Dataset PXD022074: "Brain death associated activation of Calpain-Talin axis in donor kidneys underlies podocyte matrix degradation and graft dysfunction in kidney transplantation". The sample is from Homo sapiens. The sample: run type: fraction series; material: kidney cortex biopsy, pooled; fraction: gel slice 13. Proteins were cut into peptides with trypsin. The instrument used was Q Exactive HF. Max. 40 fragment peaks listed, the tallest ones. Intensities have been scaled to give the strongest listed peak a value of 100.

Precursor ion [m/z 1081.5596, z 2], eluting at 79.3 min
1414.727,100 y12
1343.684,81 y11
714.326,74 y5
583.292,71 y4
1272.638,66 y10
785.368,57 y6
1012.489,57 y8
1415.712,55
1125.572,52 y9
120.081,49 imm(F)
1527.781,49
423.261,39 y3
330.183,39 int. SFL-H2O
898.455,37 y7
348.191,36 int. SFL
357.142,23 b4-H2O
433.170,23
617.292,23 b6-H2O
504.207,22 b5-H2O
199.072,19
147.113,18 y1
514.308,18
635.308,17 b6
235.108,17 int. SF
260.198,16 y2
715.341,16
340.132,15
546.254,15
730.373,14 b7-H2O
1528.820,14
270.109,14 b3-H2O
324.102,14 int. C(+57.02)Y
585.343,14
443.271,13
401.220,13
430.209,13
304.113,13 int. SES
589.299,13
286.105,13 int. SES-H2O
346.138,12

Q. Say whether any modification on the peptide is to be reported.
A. Yes. On the peptide: carbamidomethylation on C16.

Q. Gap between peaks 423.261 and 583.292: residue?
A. For a gap of 160.031, the match is cysteine (C) with carbamidomethylation, with residue mass 160.031.

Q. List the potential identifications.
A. {"ASESFLLAAFLNLAMC(+57.02)YLK": "very high"}

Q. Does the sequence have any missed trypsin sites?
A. None were missed.

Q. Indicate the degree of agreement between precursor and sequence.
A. The theoretical value, m/z 1081.5549, yields a relative error of +4.4 ppm.